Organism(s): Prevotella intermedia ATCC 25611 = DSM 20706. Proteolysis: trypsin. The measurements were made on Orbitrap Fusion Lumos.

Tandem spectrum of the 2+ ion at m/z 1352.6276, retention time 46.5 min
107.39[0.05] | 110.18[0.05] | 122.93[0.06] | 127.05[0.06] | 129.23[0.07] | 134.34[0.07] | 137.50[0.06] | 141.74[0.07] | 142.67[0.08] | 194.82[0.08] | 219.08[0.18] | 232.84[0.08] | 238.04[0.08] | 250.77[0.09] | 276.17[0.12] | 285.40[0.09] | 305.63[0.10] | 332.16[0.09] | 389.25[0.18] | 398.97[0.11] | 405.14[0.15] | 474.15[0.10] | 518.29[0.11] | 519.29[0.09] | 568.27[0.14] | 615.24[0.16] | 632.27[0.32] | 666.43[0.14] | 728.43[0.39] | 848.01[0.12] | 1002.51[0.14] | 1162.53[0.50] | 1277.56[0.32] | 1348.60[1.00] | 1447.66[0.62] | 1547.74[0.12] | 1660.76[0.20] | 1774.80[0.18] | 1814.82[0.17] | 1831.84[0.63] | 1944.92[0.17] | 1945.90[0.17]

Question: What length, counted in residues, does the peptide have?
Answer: 24 amino acid residues.

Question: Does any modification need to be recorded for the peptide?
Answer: Yes, namely oxidation on M1, carbamidomethylation on C16 and carbamidomethylation on C17.

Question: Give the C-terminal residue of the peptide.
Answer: R (arginine).

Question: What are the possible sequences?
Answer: M(ox)AADNLQLGNNVVADC(cam)C(cam)NPIELTR (confidence 0.99)

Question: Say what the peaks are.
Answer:
b2: 219.08
y2: 276.17
y3: 389.25
b4: 405.14
y4: 518.29
b6-CH4SO: 568.27
b6-NH3: 615.24
b6: 632.27
y6: 728.43
y8: 1002.51
y9: 1162.53
y10: 1277.56
y11: 1348.60
y12: 1447.66
y16-NH3: 1814.82
y16: 1831.84
y17: 1944.92

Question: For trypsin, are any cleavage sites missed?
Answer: Missed cleavages: none.

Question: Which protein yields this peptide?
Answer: Kinase (CUC04_06805, A0A2G9IH67), residues 61 to 84; the same sequence is also encoded elsewhere (other genes: 7).

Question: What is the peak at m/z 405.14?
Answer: What appears at m/z 405.14 is b4, namely the first 4 residues (MAAD), charge 1+.

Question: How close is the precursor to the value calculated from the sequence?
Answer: The theoretical m/z is 1352.6280, which gives an error of -0.3 ppm.